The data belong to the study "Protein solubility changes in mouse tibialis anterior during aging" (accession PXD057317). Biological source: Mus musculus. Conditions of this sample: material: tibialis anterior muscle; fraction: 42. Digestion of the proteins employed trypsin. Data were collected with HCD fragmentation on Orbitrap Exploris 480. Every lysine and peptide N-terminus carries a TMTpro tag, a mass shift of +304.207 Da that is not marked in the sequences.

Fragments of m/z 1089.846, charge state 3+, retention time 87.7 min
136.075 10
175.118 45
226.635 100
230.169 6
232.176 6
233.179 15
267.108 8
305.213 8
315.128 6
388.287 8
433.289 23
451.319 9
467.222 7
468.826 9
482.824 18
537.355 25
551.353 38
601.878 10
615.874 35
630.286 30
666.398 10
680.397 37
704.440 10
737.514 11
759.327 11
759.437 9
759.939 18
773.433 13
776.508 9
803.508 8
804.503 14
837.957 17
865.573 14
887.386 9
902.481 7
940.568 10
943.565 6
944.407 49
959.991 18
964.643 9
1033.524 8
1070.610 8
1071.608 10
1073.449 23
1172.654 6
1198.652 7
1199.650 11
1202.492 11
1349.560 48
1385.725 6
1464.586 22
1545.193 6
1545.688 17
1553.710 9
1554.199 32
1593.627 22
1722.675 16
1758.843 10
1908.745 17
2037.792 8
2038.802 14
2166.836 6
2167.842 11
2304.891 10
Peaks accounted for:
- 175.118: y1 +R
- 467.222: y3 +YE
- 630.286: y4 +Y
- 759.327: y5 +E
- 887.386: y6 +Q
- 944.407: y7 +G
- 1073.449: y8 +E
- 1202.492: y9 +E
- 1349.560: y10 +F
- 1464.586: y11 +D
- 1593.627: y12 +E
- 1722.675: y13 +E
- 1908.745: y14 +W
- 2037.792: y15 +E
- 2166.836: y16 +E
- 737.514: b1 +K
- 865.573: b2 +Q
- 433.289: b2++
- 964.643: b3 +V
- 482.824: b3++
- 551.353: b4++ +H
- 615.874: b5++ +E
- 680.397: b6++ +E
- 773.433: b7++ +W
- 837.957: b8++ +E
- 902.481: b9++ +E
- 959.991: b10++ +D
- 1033.524: b11++ +F
- 267.108: int. HE
- 315.128: int. EGQ
- 136.075: immonium Y
- 305.213: tag ion
- 2038.802: y15 isotope
- 2167.842: y16 isotope
Assignment: KQVHEEWEEDFEEGQEYYER (confident)
Calculated mass: 3266.5289 Da
Intensity explained: 60%
Protein match: Titin (Ttn, A2ASS6)
Position in protein: 9997-10016
Organism: Mus musculus
Neutral mass: 3266.516 Da